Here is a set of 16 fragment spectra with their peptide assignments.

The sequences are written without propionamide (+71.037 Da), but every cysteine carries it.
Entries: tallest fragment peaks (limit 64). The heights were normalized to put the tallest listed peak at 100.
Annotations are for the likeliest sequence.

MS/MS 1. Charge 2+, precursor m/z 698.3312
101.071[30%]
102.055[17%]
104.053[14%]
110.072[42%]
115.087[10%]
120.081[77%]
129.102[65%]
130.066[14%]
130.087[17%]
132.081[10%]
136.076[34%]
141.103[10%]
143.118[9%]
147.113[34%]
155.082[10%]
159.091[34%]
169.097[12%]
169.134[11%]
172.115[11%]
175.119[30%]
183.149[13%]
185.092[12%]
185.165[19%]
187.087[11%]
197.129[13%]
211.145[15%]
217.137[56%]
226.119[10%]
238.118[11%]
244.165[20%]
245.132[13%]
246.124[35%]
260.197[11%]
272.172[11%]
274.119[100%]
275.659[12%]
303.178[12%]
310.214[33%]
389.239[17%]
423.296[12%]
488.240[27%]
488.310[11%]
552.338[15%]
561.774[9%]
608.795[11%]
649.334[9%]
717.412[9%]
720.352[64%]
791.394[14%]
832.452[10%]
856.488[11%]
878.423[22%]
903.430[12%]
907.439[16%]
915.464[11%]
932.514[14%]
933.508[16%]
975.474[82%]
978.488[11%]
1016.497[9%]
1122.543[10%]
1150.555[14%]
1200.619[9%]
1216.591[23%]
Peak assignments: {"147.113": "y1", "720.352": "y8", "791.394": "y9", "878.423": "y10", "975.474": "y11", "488.240": "y11 2+", "1122.543": "y12", "561.774": "y12 2+", "274.119": "b2", "129.102": "y1-H2O", "130.087": "y1-NH3", "246.124": "a2", "226.119": "internal APG", "120.081": "immonium F", "159.091": "immonium W"}
Match: SWFPSAPGSASSSK 0.90
Share of listed intensity explained: 44%; Precursor neutral mass: 1394.648 Da; Order taken from the database: S1-W2, P7-S13

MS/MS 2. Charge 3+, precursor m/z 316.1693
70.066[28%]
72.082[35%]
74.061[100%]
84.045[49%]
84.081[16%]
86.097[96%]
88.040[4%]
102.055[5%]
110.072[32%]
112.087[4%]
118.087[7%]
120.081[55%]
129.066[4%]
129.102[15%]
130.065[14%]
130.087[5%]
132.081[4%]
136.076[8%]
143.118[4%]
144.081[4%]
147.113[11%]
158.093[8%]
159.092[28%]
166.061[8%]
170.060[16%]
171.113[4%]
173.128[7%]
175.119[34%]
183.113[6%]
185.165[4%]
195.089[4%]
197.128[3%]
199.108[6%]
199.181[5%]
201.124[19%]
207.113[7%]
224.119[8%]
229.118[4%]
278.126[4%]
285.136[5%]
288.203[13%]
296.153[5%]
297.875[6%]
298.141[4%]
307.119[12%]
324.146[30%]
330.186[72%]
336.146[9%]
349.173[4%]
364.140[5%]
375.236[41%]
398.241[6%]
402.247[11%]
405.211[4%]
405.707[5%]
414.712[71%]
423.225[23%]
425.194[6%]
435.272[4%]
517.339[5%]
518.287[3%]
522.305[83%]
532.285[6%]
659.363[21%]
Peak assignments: {"175.119": "y1", "288.203": "y2", "375.236": "y3", "522.305": "y4", "659.363": "y5", "330.186": "y5 2+", "423.225": "y6 2+", "425.194": "b3", "158.093": "y1-NH3", "414.712": "y6-NH3 2+", "74.061": "a1", "173.128": "internal SI-CO", "183.113": "internal SI-H2O", "201.124": "internal SI", "285.136": "internal HF", "296.153": "internal WH-CO", "324.146": "internal WH", "86.097": "immonium L/I", "110.072": "immonium H", "112.087": "immonium R-NH3", "120.081": "immonium F", "159.092": "immonium W"}
Match: TWHFSIR 0.99
Share of listed intensity explained: 67%; Precursor neutral mass: 945.486 Da; Order taken from the database: none

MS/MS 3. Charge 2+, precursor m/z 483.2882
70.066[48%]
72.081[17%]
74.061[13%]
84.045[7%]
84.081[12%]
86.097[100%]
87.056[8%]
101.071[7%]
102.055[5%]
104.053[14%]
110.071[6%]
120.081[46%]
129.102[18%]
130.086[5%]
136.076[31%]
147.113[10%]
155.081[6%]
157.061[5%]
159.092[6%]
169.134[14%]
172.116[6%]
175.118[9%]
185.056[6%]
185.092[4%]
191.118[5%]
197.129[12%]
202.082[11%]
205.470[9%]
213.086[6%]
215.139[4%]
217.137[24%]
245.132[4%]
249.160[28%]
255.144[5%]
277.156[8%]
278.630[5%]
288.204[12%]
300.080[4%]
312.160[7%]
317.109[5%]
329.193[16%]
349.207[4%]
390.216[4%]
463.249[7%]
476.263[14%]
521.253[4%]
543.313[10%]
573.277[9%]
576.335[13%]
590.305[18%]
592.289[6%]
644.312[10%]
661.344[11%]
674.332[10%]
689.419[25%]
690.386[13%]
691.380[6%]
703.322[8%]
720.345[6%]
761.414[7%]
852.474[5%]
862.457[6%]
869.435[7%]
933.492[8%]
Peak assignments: {"147.113": "y1", "349.207": "y3", "463.249": "y4", "576.335": "y5", "689.419": "y6", "852.474": "y7", "277.156": "b2", "129.102": "y1-H2O", "130.086": "y1-NH3", "249.160": "a2", "74.061": "immonium T", "84.081": "immonium K-NH3", "86.097": "immonium L/I", "87.056": "immonium N", "136.076": "immonium Y"}
Match: LYLLNTTK 0.99
Share of listed intensity explained: 37%; Precursor neutral mass: 964.562 Da; Order taken from the database: none

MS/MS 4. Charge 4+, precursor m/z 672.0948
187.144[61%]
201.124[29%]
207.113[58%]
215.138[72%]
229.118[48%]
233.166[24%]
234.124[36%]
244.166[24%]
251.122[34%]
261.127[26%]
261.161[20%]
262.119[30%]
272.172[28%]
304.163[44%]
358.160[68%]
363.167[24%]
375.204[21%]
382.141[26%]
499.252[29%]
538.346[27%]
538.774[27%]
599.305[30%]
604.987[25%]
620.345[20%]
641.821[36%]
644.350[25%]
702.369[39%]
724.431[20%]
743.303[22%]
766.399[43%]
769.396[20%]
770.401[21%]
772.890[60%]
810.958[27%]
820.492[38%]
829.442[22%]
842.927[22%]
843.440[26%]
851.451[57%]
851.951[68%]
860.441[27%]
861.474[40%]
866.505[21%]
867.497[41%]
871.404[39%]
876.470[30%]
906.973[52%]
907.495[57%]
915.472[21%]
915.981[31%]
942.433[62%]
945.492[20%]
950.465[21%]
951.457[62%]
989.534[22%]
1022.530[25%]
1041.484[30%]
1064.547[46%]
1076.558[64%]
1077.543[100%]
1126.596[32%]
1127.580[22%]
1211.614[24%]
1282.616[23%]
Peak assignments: {"538.346": "y4", "724.431": "y5", "861.474": "y6", "989.534": "y7", "1126.596": "y8", "620.345": "y9 2+", "766.399": "y11 2+", "851.451": "y13 2+", "915.472": "y14 2+", "1022.530": "y16 2+", "382.141": "b3", "743.303": "b6", "1041.484": "b9", "261.161": "y4-NH3 2+", "842.927": "y13-NH3 2+", "906.973": "y14-NH3 2+", "207.113": "a2", "851.951": "y13 2+ isotope", "915.981": "y14 2+ isotope"}
Match: AYM(+15.99)LM(+15.99)TLQGLEYLHQHWILHR 0.99
Share of listed intensity explained: 28%; Precursor neutral mass: 2684.350 Da; Order taken from the database: A1-M3, L4-M5, E11-Y12, I18-R21

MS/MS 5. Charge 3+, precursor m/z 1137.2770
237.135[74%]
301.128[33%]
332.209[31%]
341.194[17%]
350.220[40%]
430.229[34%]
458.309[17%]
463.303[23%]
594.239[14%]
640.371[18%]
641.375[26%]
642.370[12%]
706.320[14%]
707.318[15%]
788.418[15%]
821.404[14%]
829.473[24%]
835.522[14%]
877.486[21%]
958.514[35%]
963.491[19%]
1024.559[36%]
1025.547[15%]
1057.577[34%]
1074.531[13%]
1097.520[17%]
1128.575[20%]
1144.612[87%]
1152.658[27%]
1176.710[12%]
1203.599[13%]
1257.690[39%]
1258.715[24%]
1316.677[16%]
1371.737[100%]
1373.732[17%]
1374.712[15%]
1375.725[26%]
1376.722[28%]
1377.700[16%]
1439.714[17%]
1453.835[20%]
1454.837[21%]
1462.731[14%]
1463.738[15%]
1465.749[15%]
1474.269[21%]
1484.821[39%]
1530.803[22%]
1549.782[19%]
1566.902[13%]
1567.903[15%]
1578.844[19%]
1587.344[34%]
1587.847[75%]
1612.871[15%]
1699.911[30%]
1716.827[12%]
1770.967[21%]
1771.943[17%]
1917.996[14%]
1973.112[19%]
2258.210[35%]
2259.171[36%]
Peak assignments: {"458.309": "y4", "829.473": "y7", "958.514": "y8", "1057.577": "y9", "1144.612": "y10", "1257.690": "y11", "1371.737": "y12", "1484.821": "y13", "1612.871": "y14", "1699.911": "y15", "1770.967": "y16", "1917.996": "y17", "1474.269": "y26 2+", "1530.803": "y27 2+", "1587.344": "y28 2+", "237.135": "b2", "350.220": "b3", "463.303": "b4", "877.486": "b8", "1024.559": "b9", "1152.658": "b10", "963.491": "b17 2+", "1465.749": "y26-NH3 2+", "1578.844": "y28-NH3 2+", "332.209": "b3-H2O", "1374.712": "b25-H2O 2+", "1587.847": "y28 2+ isotope"}
Match: HVILGTQQFKPNEFASQINLSVENAWGILR 0.99
Share of listed intensity explained: 57%; Precursor neutral mass: 3408.809 Da; Order taken from the database: H1-V2, G5-Q8, P11-E13, N24-W26, G27-R30

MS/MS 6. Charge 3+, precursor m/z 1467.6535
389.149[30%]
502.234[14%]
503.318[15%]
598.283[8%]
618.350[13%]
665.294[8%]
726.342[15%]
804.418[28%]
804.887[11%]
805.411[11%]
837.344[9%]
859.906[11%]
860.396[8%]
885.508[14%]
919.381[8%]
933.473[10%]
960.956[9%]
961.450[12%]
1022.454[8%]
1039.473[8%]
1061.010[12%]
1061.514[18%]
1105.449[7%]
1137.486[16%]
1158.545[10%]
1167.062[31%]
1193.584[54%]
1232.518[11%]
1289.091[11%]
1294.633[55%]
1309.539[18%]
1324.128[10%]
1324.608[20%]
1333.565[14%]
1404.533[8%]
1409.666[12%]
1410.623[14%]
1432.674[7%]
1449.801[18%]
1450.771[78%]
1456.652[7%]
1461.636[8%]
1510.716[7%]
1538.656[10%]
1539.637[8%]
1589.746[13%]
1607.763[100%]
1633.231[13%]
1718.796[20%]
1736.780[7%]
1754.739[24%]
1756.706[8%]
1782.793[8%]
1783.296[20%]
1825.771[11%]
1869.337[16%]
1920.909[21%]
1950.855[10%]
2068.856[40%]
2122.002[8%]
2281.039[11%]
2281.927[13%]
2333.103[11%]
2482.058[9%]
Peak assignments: {"503.318": "y4", "618.350": "y5", "804.418": "y6", "933.473": "y7", "1193.584": "y9", "1294.633": "y10", "1409.666": "y11", "1510.716": "y12", "1607.763": "y13", "1920.909": "y16", "960.956": "y16 2+", "1061.010": "y18 2+", "2333.103": "y20", "1167.062": "y20 2+", "1324.128": "y24 2+", "1782.793": "y33 2+", "389.149": "b3", "502.234": "b4", "665.294": "b5", "837.344": "b7", "1022.454": "b9", "1137.486": "b10", "1309.539": "b12", "1538.656": "b14", "1754.739": "b16", "1825.771": "b17", "2068.856": "b20", "1333.565": "b26 2+", "1589.746": "y13-H2O", "1718.796": "y14-NH3", "859.906": "y14-NH3 2+", "1158.545": "y20-NH3 2+", "1232.518": "b24-NH3 2+", "1461.636": "parent-H2O 3+", "598.283": "internal PDSLGQ", "961.450": "y16 2+ isotope", "1061.514": "y18 2+ isotope", "1783.296": "y33 2+ isotope"}
Match: MQELYGDGKDGDTQTDAGGEPDSLGQQPTDTPYEWDLDKK 0.99
Share of listed intensity explained: 68%; Precursor neutral mass: 4399.939 Da; Order taken from the database: M1-E3, G6-D7, G8-K9, G11-D12, T13-Q14, T15-D16, G18-E20, P21-D22, S23-L24, G25-Q26, P32-Y33, L37-K40

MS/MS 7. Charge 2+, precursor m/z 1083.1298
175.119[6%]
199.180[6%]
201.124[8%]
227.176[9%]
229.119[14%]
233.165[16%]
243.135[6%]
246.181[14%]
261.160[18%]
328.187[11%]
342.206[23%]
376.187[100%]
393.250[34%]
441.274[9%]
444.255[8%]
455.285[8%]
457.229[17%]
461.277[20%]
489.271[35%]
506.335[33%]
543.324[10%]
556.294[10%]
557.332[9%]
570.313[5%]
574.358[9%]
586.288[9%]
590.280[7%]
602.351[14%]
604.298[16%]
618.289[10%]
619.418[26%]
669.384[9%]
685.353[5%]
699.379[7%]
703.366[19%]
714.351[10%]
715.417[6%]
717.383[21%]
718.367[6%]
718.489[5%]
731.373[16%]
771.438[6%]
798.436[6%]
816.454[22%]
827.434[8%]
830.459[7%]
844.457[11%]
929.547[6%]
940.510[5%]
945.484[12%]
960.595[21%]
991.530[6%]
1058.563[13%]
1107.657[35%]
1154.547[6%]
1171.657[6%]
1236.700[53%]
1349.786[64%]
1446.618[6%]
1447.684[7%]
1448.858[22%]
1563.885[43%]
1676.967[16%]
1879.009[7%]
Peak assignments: {"246.181": "y2", "393.250": "y3", "506.335": "y4", "619.418": "y5", "718.489": "y6", "960.595": "y8", "1107.657": "y9", "1236.700": "y10", "1349.786": "y11", "1448.858": "y12", "1563.885": "y13", "1676.967": "y14", "261.160": "b2", "376.187": "b3", "489.271": "b4", "602.351": "b5", "717.383": "b6", "816.454": "b7", "699.379": "b6-H2O", "798.436": "b7-H2O", "233.165": "a2", "461.277": "a4", "574.358": "a5", "199.180": "internal LL-CO", "201.124": "internal DL-CO", "227.176": "internal LL", "229.119": "internal DL", "243.135": "internal LE", "328.187": "internal LDV", "441.274": "internal LLDV", "457.229": "internal DLLD"}
Match: LFDLLDVLEFNQVIIFVK 0.90
Share of listed intensity explained: 71%; Precursor neutral mass: 2164.245 Da; Order taken from the database: L1-F2, N11-Q12, V17-K18

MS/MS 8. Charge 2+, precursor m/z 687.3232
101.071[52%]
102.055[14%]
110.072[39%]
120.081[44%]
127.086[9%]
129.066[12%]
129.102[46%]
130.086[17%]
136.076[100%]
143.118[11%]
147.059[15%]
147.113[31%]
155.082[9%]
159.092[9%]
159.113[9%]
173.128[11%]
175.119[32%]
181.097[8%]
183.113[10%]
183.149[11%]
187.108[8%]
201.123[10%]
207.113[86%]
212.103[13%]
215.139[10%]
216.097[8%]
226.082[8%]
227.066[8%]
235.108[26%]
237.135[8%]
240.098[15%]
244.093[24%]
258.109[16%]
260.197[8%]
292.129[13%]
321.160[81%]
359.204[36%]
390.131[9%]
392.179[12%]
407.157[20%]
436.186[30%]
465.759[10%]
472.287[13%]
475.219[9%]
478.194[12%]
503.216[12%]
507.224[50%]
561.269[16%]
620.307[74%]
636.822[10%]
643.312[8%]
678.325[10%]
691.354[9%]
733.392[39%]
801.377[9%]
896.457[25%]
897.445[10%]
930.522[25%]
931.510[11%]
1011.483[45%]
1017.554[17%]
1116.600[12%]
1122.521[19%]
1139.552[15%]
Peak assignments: {"147.113": "y1", "321.160": "y2", "436.186": "y3", "507.224": "y4", "620.307": "y5", "733.392": "y6", "896.457": "y7", "1011.483": "y8", "1139.552": "y9", "235.108": "b2", "478.194": "b4", "129.102": "y1-H2O", "130.086": "y1-NH3", "1122.521": "y9-NH3", "561.269": "y9-H2O 2+", "207.113": "a2", "678.325": "parent-H2O 2+", "216.097": "internal QD-CO", "244.093": "internal QD", "292.129": "internal YQ", "392.179": "internal DYI", "407.157": "internal YQD", "101.071": "immonium Q", "136.076": "immonium Y"}
Match: AYQDYILADCK 0.99
Share of listed intensity explained: 61%; Precursor neutral mass: 1372.632 Da; Order taken from the database: A1-Y2

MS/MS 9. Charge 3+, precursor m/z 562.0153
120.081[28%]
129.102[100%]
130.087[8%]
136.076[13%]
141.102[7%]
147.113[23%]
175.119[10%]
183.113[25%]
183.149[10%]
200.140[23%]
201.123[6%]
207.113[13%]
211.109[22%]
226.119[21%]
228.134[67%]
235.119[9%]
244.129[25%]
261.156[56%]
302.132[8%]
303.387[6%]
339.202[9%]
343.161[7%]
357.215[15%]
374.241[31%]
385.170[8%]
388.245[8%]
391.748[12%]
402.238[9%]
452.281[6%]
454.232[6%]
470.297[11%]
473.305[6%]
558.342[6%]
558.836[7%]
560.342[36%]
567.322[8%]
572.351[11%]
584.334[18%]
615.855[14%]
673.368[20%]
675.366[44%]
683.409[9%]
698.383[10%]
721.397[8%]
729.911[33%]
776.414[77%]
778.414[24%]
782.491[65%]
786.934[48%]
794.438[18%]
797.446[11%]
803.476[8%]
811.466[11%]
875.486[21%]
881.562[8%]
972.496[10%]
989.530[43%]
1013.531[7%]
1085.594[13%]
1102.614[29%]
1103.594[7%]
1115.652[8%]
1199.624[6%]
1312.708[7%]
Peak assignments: {"175.119": "y1", "572.351": "y5", "782.491": "y7", "391.748": "y7 2+", "881.562": "y8", "1115.652": "y10", "558.342": "y10 2+", "357.215": "b3", "803.476": "b7", "402.238": "b7 2+", "339.202": "b3-H2O"}
Match: VKEVLPHVPLGVIQR 0.90
Share of listed intensity explained: 13%; Precursor neutral mass: 1683.024 Da; Order taken from the database: V1-E3, V4-L5, P6-H7, P9-L10, G11-Q14

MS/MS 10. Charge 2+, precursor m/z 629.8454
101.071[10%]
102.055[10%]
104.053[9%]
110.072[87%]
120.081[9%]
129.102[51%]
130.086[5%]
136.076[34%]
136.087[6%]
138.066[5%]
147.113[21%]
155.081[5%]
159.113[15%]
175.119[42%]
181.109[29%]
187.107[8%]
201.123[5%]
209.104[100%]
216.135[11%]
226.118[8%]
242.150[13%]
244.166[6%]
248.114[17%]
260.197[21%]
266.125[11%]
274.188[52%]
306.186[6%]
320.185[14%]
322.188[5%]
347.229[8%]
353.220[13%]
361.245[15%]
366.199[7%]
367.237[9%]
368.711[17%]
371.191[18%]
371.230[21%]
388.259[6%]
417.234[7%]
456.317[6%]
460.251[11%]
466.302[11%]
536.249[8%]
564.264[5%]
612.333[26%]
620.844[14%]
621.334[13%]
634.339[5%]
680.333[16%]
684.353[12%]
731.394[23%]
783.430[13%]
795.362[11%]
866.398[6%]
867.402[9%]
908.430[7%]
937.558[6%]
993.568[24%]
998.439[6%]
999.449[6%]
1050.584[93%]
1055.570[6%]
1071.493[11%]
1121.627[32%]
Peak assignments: {"175.119": "y1", "684.353": "y5", "783.430": "y6", "993.568": "y8", "1050.584": "y9", "1121.627": "y10", "209.104": "b2", "266.125": "b3", "248.114": "b3-H2O", "181.109": "a2", "620.844": "parent-H2O 2+", "621.334": "parent-NH3 2+", "155.081": "internal GP", "159.113": "internal VS-CO", "187.107": "internal VS", "226.118": "internal AGP", "367.237": "internal GPIV", "110.072": "immonium H"}
Match: HAGPIVSVWHR 0.99
Share of listed intensity explained: 48%; Precursor neutral mass: 1257.676 Da; Order taken from the database: P4-I5, S7-H10

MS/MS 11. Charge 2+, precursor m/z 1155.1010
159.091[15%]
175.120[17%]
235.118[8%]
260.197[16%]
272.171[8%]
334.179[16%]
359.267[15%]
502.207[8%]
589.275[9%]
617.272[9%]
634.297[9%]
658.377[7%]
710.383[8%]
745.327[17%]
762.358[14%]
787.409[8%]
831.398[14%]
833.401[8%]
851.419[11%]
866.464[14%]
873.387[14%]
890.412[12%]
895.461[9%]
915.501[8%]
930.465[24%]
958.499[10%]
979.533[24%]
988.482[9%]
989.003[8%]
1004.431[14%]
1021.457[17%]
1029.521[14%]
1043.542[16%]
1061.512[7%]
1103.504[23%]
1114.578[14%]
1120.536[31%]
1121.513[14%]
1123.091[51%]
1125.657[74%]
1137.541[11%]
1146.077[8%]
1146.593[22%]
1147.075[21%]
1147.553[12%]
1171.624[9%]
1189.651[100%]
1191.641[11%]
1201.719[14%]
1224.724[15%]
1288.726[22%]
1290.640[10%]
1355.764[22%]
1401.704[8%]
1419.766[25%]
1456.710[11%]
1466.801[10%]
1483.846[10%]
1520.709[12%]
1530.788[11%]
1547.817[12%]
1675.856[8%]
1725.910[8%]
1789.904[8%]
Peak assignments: {"260.197": "y2", "359.267": "y3", "851.419": "y7", "1189.651": "y10", "1288.726": "y11", "1419.766": "y12", "710.383": "y12 2+", "1547.817": "y13", "1675.856": "y14", "1789.904": "y15", "895.461": "y15 2+", "334.179": "b3", "634.297": "b5", "762.358": "b6", "890.412": "b7", "1021.457": "b8", "1120.536": "b9", "658.377": "y6-CH4SO", "833.401": "y7-H2O", "1125.657": "y10-CH4SO", "1171.624": "y10-H2O", "1224.724": "y11-CH4SO", "1355.764": "y12-CH4SO", "1530.788": "y13-NH3", "1061.512": "y17-NH3 2+", "617.272": "b5-NH3", "745.327": "b6-NH3", "873.387": "b7-NH3", "1004.431": "b8-NH3", "1103.504": "b9-NH3", "1123.091": "parent-CH4SO 2+", "1146.077": "parent-H2O 2+", "1146.593": "parent-NH3 2+", "502.207": "internal NQQM", "159.091": "immonium W"}
Match: LGYWNQQMVPIKEM(+15.99)TDVLK 0.90
Share of listed intensity explained: 65%; Precursor neutral mass: 2308.187 Da; Order taken from the database: L1-Y3, P10-K12, E13-D16, L18-K19

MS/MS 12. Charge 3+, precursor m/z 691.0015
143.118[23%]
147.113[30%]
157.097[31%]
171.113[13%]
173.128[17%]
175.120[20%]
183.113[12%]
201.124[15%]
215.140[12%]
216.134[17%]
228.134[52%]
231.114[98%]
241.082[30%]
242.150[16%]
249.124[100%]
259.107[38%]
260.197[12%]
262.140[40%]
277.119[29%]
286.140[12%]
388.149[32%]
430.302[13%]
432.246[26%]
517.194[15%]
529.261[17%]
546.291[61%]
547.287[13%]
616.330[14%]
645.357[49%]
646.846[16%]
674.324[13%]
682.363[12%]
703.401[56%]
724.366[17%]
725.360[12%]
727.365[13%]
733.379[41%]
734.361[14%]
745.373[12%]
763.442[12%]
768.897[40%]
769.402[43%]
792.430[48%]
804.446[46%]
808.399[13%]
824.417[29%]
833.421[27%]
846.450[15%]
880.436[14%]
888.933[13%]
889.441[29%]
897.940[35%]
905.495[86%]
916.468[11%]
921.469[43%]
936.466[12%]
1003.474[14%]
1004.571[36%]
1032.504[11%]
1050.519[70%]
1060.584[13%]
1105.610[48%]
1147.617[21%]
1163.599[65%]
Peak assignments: {"147.113": "y1", "262.140": "y2", "432.246": "y4", "546.291": "y5", "645.357": "y6", "792.430": "y7", "921.469": "y8", "1050.519": "y9", "1163.599": "y10", "733.379": "y13 2+", "768.897": "y14 2+", "833.421": "y15 2+", "897.940": "y16 2+", "277.119": "b2", "529.261": "y5-NH3", "1032.504": "y9-H2O", "724.366": "y13-H2O 2+", "824.417": "y15-H2O 2+", "888.933": "y16-H2O 2+", "889.441": "y16-NH3 2+", "259.107": "b2-H2O", "388.149": "b3-H2O", "517.194": "b4-H2O", "1003.474": "b9-H2O", "249.124": "a2", "143.118": "internal GL-CO", "171.113": "internal GL", "216.134": "internal SK", "286.140": "internal GLD", "769.402": "y14 2+ isotope"}
Match: EFEEASSKLEEFVNGLDK 0.99
Share of listed intensity explained: 55%; Precursor neutral mass: 2069.983 Da; Order taken from the database: E1-F2, S6-K8, G15-L16

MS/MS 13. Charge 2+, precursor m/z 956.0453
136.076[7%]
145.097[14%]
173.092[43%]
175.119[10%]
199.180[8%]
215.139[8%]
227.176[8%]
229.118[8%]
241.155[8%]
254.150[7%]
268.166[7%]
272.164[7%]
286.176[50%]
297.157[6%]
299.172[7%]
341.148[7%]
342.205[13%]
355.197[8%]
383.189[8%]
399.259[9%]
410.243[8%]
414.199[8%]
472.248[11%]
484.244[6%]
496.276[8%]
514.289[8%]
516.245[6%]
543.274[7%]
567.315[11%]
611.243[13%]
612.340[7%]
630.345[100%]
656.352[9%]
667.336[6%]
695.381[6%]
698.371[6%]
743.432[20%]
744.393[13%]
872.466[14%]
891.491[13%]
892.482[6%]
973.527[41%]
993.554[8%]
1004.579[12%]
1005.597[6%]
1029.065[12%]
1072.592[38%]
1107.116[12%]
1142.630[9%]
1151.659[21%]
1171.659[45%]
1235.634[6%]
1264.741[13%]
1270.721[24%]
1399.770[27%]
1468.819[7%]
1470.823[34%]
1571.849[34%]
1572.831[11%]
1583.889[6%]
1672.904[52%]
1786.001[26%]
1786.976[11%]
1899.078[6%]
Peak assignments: {"175.119": "y1", "891.491": "y7", "1004.579": "y8", "1151.659": "y9", "1264.741": "y10", "1468.819": "y12", "1583.889": "y13", "215.139": "b2"}
Match: LTLDGFLFLNTLFIQR 0.90
Share of listed intensity explained: 9%; Precursor neutral mass: 1910.076 Da; Order taken from the database: L1-T2, G5-F6, N10-Q15

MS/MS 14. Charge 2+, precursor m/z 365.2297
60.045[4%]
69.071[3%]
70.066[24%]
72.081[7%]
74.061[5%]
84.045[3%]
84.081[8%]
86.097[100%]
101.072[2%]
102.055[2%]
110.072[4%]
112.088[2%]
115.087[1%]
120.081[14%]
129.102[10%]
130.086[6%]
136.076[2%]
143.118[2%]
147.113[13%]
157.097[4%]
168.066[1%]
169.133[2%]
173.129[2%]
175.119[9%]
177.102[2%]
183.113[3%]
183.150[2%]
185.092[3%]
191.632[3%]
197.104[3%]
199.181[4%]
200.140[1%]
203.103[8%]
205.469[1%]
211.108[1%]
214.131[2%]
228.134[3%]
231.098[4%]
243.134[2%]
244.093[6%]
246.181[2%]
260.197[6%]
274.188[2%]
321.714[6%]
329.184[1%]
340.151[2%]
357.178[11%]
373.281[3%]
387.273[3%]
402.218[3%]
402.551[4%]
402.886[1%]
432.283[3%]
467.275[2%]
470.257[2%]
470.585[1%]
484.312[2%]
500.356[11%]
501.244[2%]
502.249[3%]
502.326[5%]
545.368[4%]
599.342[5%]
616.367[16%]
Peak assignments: {"147.113": "y1", "246.181": "y2", "432.283": "y4", "545.368": "y5", "321.714": "y6 2+", "185.092": "b2", "129.102": "y1-H2O", "130.086": "y1-NH3", "60.045": "a1", "157.097": "a2", "70.066": "immonium P", "72.081": "immonium V", "84.081": "immonium K-NH3", "86.097": "immonium L/I"}
Match: SPLSVVK 0.95
Share of listed intensity explained: 51%; Precursor neutral mass: 728.445 Da; Order taken from the database: S4-V5

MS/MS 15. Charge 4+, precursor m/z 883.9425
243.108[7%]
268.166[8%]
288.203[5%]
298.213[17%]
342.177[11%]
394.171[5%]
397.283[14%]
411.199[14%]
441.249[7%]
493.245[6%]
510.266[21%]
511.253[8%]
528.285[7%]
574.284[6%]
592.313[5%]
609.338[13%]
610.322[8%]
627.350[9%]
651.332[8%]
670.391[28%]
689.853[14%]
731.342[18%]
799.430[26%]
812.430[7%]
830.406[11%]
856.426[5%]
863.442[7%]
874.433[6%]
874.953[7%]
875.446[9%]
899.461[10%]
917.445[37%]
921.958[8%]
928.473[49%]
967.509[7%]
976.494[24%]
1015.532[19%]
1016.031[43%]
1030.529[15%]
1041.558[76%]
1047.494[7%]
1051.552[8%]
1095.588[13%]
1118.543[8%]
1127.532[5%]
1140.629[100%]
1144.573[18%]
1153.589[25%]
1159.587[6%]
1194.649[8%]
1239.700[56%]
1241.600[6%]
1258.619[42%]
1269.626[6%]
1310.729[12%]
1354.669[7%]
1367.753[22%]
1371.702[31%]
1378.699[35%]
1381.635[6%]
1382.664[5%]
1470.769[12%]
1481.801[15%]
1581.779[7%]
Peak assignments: {"856.426": "y7", "1153.589": "y10", "1378.699": "y12", "689.853": "y12 2+", "863.442": "y15 2+", "976.494": "y17 2+", "651.332": "y17 3+", "812.430": "b7", "899.461": "b8", "1095.588": "b10", "1194.649": "b11", "1581.779": "b14"}
Match: AKEQQNISPVVEEEPEFSLPQPSLHDLTQDK 0.90
Share of listed intensity explained: 15%; Precursor neutral mass: 3531.741 Da; Order taken from the database: A1-I7, P9-V10, P15-E16, F17-L19, P20-Q21, P22-L24, H25-K31

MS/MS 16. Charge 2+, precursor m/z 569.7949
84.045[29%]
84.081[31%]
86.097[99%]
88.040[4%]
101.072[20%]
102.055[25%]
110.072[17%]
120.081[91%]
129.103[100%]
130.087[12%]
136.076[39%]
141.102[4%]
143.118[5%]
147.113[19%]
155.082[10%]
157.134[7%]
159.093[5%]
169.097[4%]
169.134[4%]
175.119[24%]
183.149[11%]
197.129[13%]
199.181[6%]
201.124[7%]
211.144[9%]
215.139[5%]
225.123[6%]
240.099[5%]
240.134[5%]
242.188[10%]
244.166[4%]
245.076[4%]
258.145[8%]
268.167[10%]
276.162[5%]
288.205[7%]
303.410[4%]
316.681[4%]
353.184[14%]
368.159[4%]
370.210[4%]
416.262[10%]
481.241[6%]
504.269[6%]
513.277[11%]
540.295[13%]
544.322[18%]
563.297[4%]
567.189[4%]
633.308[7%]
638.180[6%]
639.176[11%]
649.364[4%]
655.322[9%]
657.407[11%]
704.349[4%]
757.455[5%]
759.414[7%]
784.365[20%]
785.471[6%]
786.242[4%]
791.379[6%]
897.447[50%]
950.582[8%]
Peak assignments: {"147.113": "y1", "649.364": "y5", "129.103": "y1-H2O", "130.087": "y1-NH3", "759.414": "y6-H2O", "84.045": "immonium E-H2O", "84.081": "immonium K-NH3", "86.097": "immonium L/I", "88.040": "immonium D", "101.072": "immonium Q", "102.055": "immonium E", "120.081": "immonium F"}
Match: VDFQELLM(+15.99)K 0.90
Share of listed intensity explained: 48%; Precursor neutral mass: 1137.575 Da; Order taken from the database: V1-Q4, E5-M8

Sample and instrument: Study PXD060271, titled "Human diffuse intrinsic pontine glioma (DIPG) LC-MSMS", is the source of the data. Source species: Homo sapiens. Whole cell lysates pulled down with anti-Flag affinity gel; eluates run on SDS-PAGE, Coomassie-stained, all bands excised and in-gel digested; LC-MS/MS on Q Exactive HF; proteins searched against human UniProt at 1% FDR. The peptides come from proteins digested with trypsin. Instrument and fragmentation method: Q Exactive HF, HCD.